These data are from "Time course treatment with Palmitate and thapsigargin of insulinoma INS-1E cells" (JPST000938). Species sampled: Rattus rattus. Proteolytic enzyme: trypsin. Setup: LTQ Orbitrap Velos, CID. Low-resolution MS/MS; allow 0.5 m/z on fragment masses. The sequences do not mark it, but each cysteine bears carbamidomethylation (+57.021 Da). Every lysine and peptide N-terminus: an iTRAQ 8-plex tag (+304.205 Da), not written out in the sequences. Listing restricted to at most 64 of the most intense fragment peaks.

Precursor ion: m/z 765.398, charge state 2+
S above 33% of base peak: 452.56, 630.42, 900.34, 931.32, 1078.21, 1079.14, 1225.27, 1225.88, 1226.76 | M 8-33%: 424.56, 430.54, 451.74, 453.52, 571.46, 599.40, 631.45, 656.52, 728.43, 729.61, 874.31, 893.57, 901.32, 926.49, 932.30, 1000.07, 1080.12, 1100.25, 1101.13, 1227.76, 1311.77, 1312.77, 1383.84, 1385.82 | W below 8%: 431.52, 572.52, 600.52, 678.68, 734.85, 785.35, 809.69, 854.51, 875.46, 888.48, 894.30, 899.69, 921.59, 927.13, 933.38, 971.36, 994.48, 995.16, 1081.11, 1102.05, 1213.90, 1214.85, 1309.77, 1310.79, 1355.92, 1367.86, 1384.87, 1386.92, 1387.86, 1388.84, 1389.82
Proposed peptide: FFGEDAEIAAR
Assignment confidence: 99%
Formula: C62[13C]7H104N17[15N]O21; Share of listed intensity explained: 43%; Source protein: DNA mismatch repair protein (Msh3, A0ABK0LER1); Location: 216-226
Ions assigned:
mz,ion
430.54,y4
431.52,y4 M+1
452.56,b1
453.52,b1 M+1
571.46,a2
599.40,b2
600.52,b2 M+1
630.42,y6
631.45,y6 M+1
656.52,b3
728.43,y7-NH3
785.35,b4
874.31,y8
875.46,y8 M+1
900.34,b5
901.32,b5 M+1
931.32,y9
932.30,y9 M+1
971.36,b6
1078.21,y10
1355.92,b10